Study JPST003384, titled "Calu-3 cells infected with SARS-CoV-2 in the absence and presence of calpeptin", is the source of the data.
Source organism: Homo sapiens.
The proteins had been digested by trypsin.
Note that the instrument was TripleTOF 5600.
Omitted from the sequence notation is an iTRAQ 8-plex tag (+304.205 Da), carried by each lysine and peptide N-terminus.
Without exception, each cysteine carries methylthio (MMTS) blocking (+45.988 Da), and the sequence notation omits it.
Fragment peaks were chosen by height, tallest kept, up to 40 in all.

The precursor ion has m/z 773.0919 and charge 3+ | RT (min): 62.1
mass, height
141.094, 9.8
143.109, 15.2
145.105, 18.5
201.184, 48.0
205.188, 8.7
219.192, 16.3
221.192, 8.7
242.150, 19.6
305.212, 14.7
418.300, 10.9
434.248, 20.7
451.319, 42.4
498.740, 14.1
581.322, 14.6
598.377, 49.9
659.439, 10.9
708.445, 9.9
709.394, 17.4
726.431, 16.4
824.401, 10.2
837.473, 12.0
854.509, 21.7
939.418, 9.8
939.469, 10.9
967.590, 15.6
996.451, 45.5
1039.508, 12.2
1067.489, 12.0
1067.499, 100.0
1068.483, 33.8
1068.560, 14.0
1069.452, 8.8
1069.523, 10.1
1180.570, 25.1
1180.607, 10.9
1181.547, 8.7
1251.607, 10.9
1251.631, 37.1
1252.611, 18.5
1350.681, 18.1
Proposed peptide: EFNEDGALAVLQQFK, probability 0.99
Mods: only the fixed ones
Precursor mass error: -1.6 ppm
Bond coverage: 13 of 14
From protein: Heterogeneous nuclear ribonucleoprotein Q (SYNCRIP, O60506)
Protein positions: 67-81
Species: Homo sapiens
Observed mass: 2316.254 Da
Order not shown by the fragments: N3-E4
Explained peaks:
451.319 → y1 +K
598.377 → y2 +F
726.431 → y3 +Q
854.509 → y4 +Q
967.590 → y5 +L
434.248 → b1 +E
581.322 → b2 +F
824.401 → b4 +NE
939.418 → b5 +D
996.451 → b6 +G
1067.499 → b7 +A
1180.570 → b8 +L
1251.607 → b9 +A
1350.681 → b10 +V
837.473 → y4-NH3
242.150 → int(LQ)
305.212 → tag ion